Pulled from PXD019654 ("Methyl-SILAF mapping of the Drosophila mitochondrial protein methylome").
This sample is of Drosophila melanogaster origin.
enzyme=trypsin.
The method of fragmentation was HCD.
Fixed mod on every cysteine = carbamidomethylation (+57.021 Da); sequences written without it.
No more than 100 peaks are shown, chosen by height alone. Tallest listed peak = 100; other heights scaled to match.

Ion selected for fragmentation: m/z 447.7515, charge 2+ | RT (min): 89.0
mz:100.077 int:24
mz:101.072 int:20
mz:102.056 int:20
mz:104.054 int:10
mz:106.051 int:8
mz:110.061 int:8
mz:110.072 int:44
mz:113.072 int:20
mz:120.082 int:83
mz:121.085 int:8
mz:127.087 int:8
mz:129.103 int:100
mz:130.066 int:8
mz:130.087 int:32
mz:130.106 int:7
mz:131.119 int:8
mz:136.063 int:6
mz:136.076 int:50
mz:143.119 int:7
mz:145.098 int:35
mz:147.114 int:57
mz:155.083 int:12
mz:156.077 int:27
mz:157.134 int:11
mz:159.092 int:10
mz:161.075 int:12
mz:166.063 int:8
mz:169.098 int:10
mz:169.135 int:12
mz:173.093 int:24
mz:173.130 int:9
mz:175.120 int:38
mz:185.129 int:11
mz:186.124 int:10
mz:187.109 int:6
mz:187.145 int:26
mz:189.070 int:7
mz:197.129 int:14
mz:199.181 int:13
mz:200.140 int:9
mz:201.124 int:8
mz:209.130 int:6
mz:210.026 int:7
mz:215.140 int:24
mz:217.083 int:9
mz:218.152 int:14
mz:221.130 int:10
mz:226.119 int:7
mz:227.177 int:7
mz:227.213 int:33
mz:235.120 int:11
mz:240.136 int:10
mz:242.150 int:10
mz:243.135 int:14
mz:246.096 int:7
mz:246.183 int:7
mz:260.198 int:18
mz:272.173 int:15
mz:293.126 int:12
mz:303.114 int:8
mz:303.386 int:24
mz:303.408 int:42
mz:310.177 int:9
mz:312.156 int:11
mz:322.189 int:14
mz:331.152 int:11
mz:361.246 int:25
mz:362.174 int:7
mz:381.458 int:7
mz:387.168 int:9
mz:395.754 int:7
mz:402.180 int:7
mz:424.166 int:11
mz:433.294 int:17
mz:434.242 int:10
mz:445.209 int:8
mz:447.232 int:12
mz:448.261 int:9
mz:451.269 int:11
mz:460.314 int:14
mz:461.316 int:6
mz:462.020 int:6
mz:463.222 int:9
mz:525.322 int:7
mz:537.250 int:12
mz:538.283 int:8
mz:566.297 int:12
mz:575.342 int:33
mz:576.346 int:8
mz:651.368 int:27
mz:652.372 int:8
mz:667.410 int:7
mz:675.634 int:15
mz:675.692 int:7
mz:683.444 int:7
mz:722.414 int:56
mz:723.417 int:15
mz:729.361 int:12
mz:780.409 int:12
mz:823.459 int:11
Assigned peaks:
ion	m/z
y1	147.114
y2	260.198
y3	361.246
y4	460.314
y5	575.342
y6	722.414
y7	823.459
b2	173.093
y1-H2O	129.103
y1-NH3	130.087
b2-H2O	155.083
a2	145.098
FDV internal	362.174
TFDV internal	463.222
F immonium	120.082
F immonium isotope	121.085
y1-H2O isotope	130.106
y4 isotope	461.316
y5 isotope	576.346
y6 isotope	723.417
Proposed peptide: ATFDVTLK
Confidence: 99%
Modifications: none; Elemental formula: C41H67N9O13; Intensity explained: 35%; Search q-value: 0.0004; Protein match: Aminopeptidase (Dmel\CG31198, Q8IN25); Position in protein: 201-208; Protein's organism: Drosophila melanogaster; Observed mass: 893.488 Da; Residues whose order the peaks leave open: none